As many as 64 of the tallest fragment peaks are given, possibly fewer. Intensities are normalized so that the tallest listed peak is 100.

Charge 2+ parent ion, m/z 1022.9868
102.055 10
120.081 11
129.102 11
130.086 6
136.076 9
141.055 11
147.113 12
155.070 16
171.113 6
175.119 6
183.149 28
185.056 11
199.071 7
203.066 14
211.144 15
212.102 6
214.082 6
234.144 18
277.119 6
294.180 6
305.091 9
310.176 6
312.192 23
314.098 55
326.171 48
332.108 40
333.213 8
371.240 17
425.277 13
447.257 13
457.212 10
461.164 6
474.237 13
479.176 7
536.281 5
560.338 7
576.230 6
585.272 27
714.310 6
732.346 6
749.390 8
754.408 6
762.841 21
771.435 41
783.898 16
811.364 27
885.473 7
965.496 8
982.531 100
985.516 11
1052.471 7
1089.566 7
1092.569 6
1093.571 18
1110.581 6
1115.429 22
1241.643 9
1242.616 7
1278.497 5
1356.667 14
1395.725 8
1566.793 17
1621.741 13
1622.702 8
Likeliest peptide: DSEFPIDMQPNPNLNVSK (confidence 99%)
Chemical formula: C88H137N23O31S | Precursor mass error: +0.9 ppm | Explained intensity: 66% | Backbone bonds with an ion: 14 of 17 | Observed mass: 2043.959 Da | Order taken from the database: D1-S2, D7-M8, P12-N13
Assignments: imm. E (102.055) | imm. F (120.081) | y1-H2O (129.102) | y1-NH3 (130.086) | y1 (147.113) | int PI-CO (183.149) | b2-H2O (185.056) | b2 (203.066) | int PI (211.144) | int PN (212.102) | y2 (234.144) | int EF (277.119) | b3-H2O (314.098) | int PID (326.171) | b3 (332.108) | y3 (333.213) | y4 (447.257) | int PIDM (457.212) | b4-H2O (461.164) | b4 (479.176) | int PNPNL (536.281) | y5 (560.338) | b5 (576.230) | int PIDMQ (585.272) | y7-NH3 (754.408) | y7 (771.435) | y14²⁺ (783.898) | y8 (885.473) | y9-NH3 (965.496) | y9 (982.531) | y10-H2O (1092.569) | y10-NH3 (1093.571) | y10 (1110.581) | y12 (1356.667) | y14 (1566.793)

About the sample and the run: Biological source: Homo sapiens. Experimental condition: material: ejaculated spermatozoa. Digestion enzyme: trypsin. Fragmentation used: HCD.